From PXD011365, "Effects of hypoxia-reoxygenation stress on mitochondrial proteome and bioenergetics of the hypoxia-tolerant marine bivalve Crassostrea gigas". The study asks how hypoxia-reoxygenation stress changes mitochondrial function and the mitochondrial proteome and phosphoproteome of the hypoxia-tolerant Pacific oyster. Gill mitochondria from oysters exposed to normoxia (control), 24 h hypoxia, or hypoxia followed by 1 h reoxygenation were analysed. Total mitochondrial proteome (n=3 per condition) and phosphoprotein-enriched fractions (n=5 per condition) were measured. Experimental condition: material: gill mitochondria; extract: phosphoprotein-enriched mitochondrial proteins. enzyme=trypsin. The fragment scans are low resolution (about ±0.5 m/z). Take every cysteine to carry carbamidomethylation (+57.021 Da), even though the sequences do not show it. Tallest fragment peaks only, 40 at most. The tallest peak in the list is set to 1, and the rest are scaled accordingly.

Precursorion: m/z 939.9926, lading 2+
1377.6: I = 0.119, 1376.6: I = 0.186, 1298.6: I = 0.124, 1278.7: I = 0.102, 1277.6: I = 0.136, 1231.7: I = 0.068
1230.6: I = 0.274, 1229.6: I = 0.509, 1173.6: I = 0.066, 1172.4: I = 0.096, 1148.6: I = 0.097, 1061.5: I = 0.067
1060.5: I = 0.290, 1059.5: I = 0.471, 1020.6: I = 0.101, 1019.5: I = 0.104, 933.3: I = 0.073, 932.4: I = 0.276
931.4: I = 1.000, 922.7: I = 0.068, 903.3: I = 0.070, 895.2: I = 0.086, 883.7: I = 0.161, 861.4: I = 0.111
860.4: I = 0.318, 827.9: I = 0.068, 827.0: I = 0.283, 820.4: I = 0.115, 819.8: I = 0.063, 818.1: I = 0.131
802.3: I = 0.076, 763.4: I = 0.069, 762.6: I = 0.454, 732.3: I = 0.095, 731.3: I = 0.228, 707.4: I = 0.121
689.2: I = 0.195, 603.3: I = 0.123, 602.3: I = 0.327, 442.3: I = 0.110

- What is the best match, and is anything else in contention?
  ILEFFGLKAEECPAVR - 99%

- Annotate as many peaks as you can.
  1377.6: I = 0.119 y12+i, 1376.6: I = 0.186 y12, 1298.6: I = 0.124 ?, 1278.7: I = 0.102 b11+i, 1277.6: I = 0.136 b11, 1231.7: I = 0.068 ?
1230.6: I = 0.274 y11+i, 1229.6: I = 0.509 y11, 1173.6: I = 0.066 y10+i, 1172.4: I = 0.096 y10, 1148.6: I = 0.097 b10, 1061.5: I = 0.067 ?
1060.5: I = 0.290 y9+i, 1059.5: I = 0.471 y9, 1020.6: I = 0.101 ?, 1019.5: I = 0.104 b9, 933.3: I = 0.073 ?, 932.4: I = 0.276 y8+i
931.4: I = 1.000 y8, 922.7: I = 0.068 ?, 903.3: I = 0.070 ?, 895.2: I = 0.086 ?, 883.7: I = 0.161 y15^2, 861.4: I = 0.111 y7+i
860.4: I = 0.318 y7, 827.9: I = 0.068 ?, 827.0: I = 0.283 y14^2, 820.4: I = 0.115 b7, 819.8: I = 0.063 ?, 818.1: I = 0.131 y14-18^2
802.3: I = 0.076 b7-18, 763.4: I = 0.069 ?, 762.6: I = 0.454 y13^2, 732.3: I = 0.095 y6+i, 731.3: I = 0.228 y6, 707.4: I = 0.121 b6
689.2: I = 0.195 y12^2 or b6-18, 603.3: I = 0.123 y5+i, 602.3: I = 0.327 y5, 442.3: I = 0.110 y4

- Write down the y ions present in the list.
  y4, y5, y6, y7, y8, y9, y10, y11, y12, y13, y14 and y15.

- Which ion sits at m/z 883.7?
  m/z 883.7 = y15^2; the last 15 residues (LEFFGLKAEECPAVR), charge 2+.